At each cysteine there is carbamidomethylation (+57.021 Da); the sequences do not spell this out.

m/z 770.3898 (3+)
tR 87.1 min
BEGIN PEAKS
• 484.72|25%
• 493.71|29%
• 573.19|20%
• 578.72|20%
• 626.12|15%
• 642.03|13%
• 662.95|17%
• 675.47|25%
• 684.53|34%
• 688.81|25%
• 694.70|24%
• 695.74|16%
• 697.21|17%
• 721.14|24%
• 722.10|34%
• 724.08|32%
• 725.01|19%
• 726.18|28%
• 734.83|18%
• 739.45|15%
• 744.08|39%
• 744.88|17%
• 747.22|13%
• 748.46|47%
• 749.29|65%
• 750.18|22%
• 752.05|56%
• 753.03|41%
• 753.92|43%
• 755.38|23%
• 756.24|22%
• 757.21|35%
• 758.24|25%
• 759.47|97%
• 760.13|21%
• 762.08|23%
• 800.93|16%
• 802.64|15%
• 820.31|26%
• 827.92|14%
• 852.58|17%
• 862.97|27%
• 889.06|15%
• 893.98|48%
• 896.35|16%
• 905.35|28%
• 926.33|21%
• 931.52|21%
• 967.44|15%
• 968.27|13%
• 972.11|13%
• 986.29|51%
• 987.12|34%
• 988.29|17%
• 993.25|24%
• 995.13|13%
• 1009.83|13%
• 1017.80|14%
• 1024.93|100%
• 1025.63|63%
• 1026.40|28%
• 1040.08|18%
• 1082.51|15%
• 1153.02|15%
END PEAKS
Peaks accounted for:
986.29	y8
578.72	y10(2+)
893.98	y16(2+)
967.44	y17(2+)
1024.93	y18(2+)
1017.80	b18(2+)
1082.51	y9-NH3 or b19(2+)
987.12	y8 iso1
Proposed sequence: FLDM[Oxidation]FGDVVLGIPHSLFEEK
ID confidence: very strong, 99%
Other contenders: none close
Mods: oxidation on M4 | Chemical formula: C108H161N23O31S | Mass error: +1.1 ppm | Share of listed intensity explained: 17% | Backbone bonds with an ion: 6 of 19 | Neutral mass: 2308.148 Da | Residues whose order the peaks leave open: F1-L2, F5-L10, G11-I12, P13-E18, E19-K20

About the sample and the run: The sample was digested using trypsin. Fragment ions were generated by CID. Low-resolution MS/MS; allow 0.5 m/z on fragment masses.